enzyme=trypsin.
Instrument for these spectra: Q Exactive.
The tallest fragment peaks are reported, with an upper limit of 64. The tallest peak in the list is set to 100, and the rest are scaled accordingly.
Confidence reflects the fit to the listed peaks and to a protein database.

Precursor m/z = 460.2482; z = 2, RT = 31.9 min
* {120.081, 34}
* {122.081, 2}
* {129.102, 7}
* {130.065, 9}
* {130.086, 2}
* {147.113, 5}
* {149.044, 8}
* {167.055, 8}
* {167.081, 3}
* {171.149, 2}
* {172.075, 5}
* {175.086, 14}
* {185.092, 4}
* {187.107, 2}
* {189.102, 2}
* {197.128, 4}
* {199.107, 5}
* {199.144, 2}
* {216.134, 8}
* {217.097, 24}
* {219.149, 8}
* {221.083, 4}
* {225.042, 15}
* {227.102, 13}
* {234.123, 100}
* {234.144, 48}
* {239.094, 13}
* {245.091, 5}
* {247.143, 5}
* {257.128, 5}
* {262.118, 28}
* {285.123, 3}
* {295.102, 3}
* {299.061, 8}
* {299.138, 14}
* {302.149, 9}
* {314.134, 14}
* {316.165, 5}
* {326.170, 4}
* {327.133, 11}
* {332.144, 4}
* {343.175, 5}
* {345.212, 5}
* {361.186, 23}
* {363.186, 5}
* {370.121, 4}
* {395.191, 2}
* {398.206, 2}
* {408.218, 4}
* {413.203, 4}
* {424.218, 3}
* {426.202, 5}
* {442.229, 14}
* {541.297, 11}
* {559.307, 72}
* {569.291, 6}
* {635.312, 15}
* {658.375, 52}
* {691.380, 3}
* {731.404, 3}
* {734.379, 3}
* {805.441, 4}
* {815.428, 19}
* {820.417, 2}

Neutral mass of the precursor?
Mass (neutral) 918.482 Da, computed as (m/z − 1.00728) × 2.

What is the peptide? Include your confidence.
{"NFVVPESK": "99%"}

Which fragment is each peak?
120.081 (imm. F), 129.102 (y_1-H2O), 130.086 (y_1-NH3), 147.113 (y_1), 171.149 (int. VV-CO), 197.128 (int. VP), 199.107 (int. PE-CO), 199.144 (int. VV), 216.134 (y_2-H2O), 219.149 (int. FV-CO), 227.102 (int. PE), 234.123 (a_2), 234.144 (y_2), 245.091 (b_2-NH3), 247.143 (int. FV), 262.118 (b_2), 314.134 (int. PES), 326.170 (int. VPE), 343.175 (b_3-H2O), 361.186 (b_3), 363.186 (y_3), 413.203 (int. VPES), 442.229 (y_4-H2O), 541.297 (y_5-H2O), 559.307 (y_5), 658.375 (y_6), 805.441 (y_7)

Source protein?
Extracellular matrix protein-binding protein emp (emp, P0C6P1), residues 93 to 100 (shared; other genes: 2).

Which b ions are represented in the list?
b2 and b3.